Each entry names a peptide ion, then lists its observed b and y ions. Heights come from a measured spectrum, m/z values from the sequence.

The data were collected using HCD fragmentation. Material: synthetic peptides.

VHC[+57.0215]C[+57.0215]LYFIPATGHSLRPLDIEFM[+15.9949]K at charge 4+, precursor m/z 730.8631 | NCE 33
147.113 | 15 y1
237.135 | 18 b2
294.148 | 12 y2
441.217 | 12 y3
609.986 | 34 y16^3+
638.315 | 4 b16^3+
682.866 | 4 y11^2+
683.343 | 8 y5
751.395 | 6 y12^2+
779.906 | 9 y13^2+
784.398 | 5 b20^3+
830.430 | 16 y14^2+
865.948 | 14 y15^2+
914.475 | 100 y16^2+
971.017 | 4 y17^2+
1008.507 | 5 y8
1362.633 | 7 b11

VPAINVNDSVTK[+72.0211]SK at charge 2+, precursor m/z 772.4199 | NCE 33
147.113 | 14 y1
197.128 | 51 b2
234.145 | 29 y2
268.166 | 79 b3
381.250 | 18 b4
434.261 | 31 y3
495.293 | 37 b5
535.309 | 48 y4
582.299 | 2 y10^2+
594.361 | 7 b6
634.377 | 10 y5
721.409 | 32 y6
722.886 | 59 y13^2+
823.431 | 4 b8
836.436 | 20 y7
910.463 | 4 b9
950.479 | 81 y8
1009.531 | 2 b10
1049.547 | 44 y9
1110.579 | 3 b11
1163.590 | 100 y10
1276.674 | 34 y11
1347.711 | 42 y12
1444.764 | 6 y13

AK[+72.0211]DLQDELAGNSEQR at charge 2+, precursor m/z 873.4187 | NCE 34
175.119 | 24 y1
272.160 | 50 b2
303.178 | 23 y2
387.187 | 100 b3
432.220 | 4 y3
500.271 | 12 b4
519.252 | 16 y4
628.330 | 3 b5
633.295 | 11 y5
690.317 | 69 y6
743.357 | 4 b6
761.354 | 75 y7
872.400 | 3 b7
874.438 | 49 y8
985.484 | 10 b8
1003.480 | 44 y9
1118.507 | 75 y10
1246.566 | 52 y11
1359.650 | 29 y12
1474.677 | 52 y13

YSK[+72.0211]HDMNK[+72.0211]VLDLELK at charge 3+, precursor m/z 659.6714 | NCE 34
147.113 | 21 y1
251.103 | 5 b2
260.197 | 44 y2
352.156 | 4 b5^2+
389.239 | 13 y3
474.698 | 3 b7^2+
502.324 | 31 y4
574.756 | 29 b8^2+
588.278 | 8 b4
617.350 | 42 y5
624.290 | 4 b9^2+
703.305 | 21 b5
730.435 | 100 y6
763.898 | 4 y12^2+
829.503 | 47 y7
834.345 | 18 b6
907.472 | 6 y14^2+
948.388 | 44 b7
1029.619 | 8 y8
1143.662 | 4 y9
1148.504 | 18 b8
1247.573 | 6 b9
1389.729 | 3 y11

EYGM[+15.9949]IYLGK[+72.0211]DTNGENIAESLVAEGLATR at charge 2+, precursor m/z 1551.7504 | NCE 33
175.119 | 37 y1
497.170 | 36 b4
517.309 | 100 y5
646.352 | 39 y6
717.389 | 94 y7
816.457 | 67 y8
1016.573 | 59 y10
1216.653 | 53 y12
1629.844 | 62 y16

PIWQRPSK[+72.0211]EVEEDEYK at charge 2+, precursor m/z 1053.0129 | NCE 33
147.113 | 53 y1
211.144 | 32 b2
310.176 | 100 y2
397.223 | 12 b3
439.219 | 22 y3
525.282 | 8 b4
554.246 | 27 y4
597.817 | 8 b9^2+
647.351 | 10 b10^2+
681.383 | 30 b5
683.288 | 19 y5
711.872 | 5 b11^2+
776.394 | 5 b12^2+
812.331 | 17 y6
833.907 | 10 b13^2+
898.429 | 4 b14^2+
911.399 | 8 y7
947.945 | 5 y14^2+
1065.584 | 11 b8
1194.627 | 24 b9
1240.558 | 5 y9
1293.695 | 16 b10
1422.738 | 15 b11
1551.780 | 8 b12
1666.807 | 20 b13
1795.850 | 9 b14

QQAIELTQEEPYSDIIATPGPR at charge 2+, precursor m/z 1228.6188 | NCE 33
175.119 | 13 y1
426.246 | 100 y4
527.294 | 41 y5
598.331 | 32 y6
711.415 | 19 y7
824.499 | 20 y8
1286.674 | 93 y12
1415.717 | 22 y13
1544.759 | 13 y14
1672.818 | 8 y15
1773.865 | 9 y16

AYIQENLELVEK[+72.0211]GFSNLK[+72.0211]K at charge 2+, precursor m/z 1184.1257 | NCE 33
147.113 | 22 y1
235.108 | 100 b2
347.229 | 82 y2
348.192 | 34 b3
460.313 | 26 y3
476.250 | 10 b4
574.356 | 27 y4
605.293 | 15 b5
661.388 | 53 y5
719.336 | 6 b6
808.456 | 24 y6
832.420 | 16 b7
865.478 | 80 y7
961.463 | 11 b8
1065.594 | 39 y8
1194.636 | 64 y9
1293.705 | 34 y10
1406.789 | 22 y11
1535.832 | 25 y12
1648.916 | 6 y13
1762.958 | 8 y14

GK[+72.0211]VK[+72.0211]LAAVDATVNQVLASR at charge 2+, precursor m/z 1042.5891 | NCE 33
175.119 | 24 y1
258.145 | 100 b2
262.151 | 13 y2
333.188 | 19 y3
357.213 | 58 b3
446.272 | 20 y4
545.341 | 11 y5
557.329 | 29 b4
670.413 | 10 b5
673.399 | 7 y6
741.451 | 11 b6
787.442 | 22 y7
812.488 | 10 b7
886.510 | 11 y8
911.556 | 3 b8
987.558 | 24 y9
1058.595 | 48 y10
1173.622 | 77 y11
1272.691 | 46 y12
1343.728 | 57 y13
1414.765 | 68 y14
1527.849 | 28 y15
1727.965 | 7 y16